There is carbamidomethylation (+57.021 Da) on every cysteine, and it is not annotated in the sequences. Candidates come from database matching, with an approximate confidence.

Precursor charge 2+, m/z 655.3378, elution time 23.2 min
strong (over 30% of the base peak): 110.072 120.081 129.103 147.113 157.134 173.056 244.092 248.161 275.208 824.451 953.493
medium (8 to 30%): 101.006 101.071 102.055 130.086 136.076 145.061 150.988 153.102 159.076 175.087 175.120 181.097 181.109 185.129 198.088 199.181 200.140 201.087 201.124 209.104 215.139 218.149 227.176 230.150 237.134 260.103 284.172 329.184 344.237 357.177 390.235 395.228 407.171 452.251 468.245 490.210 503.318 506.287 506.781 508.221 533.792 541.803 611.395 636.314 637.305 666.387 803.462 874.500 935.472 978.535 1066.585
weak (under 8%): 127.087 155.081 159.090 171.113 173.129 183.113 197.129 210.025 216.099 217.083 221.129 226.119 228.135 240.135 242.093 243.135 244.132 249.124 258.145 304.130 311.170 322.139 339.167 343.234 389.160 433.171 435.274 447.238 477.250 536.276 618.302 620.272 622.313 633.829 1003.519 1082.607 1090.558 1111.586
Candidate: (carb)-EAIEGTYIDKK (fairly high)
Modified residues: carbamylation on the N-terminus
Formula: C57H92N14O21
Calculated monoisotopic mass: 1308.6561 Da
Precursor error: +3.7 ppm
Intensity explained: 43%
Backbone bonds with an ion: 9 of 10
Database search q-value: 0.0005
Annotation:
* 102.055 = imm(E)
* 129.103 = y1-18
* 130.086 = y1-17
* 136.076 = imm(Y)
* 145.061 = a1
* 147.113 = y1
* 173.056 = b1
* 216.099 = a2
* 244.092 = b2
* 275.208 = y2
* 304.130 = internal GTY-18
* 322.139 = internal GTY
* 329.184 = a3
* 339.167 = b3-18
* 357.177 = b3
* 390.235 = y3
* 468.245 = y8-18^2
* 477.250 = y8^2
* 503.318 = y4
* 533.792 = y9^2
* 666.387 = y5
* 824.451 = y7
* 953.493 = y8
* 1066.585 = y9

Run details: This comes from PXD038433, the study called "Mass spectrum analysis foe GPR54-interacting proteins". Sample source (organism): Mus musculus. Digestion was done with trypsin. Mass spectrometer: Q Exactive. Fragmentation method: HCD.